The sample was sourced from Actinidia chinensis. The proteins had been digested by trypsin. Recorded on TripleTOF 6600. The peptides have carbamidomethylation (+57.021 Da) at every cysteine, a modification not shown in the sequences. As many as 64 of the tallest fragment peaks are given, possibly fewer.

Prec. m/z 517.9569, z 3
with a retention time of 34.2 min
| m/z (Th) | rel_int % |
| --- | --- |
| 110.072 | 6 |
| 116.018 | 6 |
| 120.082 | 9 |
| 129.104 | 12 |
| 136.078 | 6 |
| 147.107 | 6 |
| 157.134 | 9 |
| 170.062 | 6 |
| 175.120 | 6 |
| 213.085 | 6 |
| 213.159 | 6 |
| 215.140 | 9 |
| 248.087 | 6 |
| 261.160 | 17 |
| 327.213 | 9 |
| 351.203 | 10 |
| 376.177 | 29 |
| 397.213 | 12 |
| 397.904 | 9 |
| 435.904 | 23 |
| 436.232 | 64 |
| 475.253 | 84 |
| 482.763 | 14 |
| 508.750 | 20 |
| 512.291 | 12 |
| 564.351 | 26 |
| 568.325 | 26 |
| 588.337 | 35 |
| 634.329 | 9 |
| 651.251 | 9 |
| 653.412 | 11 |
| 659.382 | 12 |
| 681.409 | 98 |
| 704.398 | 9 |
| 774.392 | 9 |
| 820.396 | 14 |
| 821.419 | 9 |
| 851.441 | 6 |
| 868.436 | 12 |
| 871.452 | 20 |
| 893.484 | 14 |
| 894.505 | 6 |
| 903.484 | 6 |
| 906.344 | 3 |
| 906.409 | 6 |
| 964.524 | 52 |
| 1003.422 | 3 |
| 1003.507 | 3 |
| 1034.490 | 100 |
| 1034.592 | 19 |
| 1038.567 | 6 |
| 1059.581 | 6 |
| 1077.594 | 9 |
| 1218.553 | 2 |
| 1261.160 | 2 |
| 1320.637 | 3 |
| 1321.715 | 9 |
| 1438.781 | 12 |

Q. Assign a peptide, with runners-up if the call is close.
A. IFLHGIPDALVDNK (99%)

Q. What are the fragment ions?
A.
mz,ion
110.072,immonium H
120.082,immonium F
129.104,y1-H2O+
213.085,internal PD
213.159,internal LV
261.160,b2+
376.177,y3+
436.232,y8++
475.253,y4+
482.763,b9++
568.325,b5+
588.337,y5+
653.412,a6+
659.382,y6+
681.409,b6+
774.392,y7+
871.452,y8+
893.484,b8+
964.524,b9+
1059.581,b10-H2O+
1077.594,b10+
1438.781,y13+

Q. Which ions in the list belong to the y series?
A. y3, y4, y5, y6, y7, y8 and y13.

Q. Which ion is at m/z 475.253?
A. At m/z 475.253 the ion is y4+, which denotes the last 4 residues (VDNK), charge 1+.

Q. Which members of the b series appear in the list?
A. b2, b5, b6, b8, b9 and b10.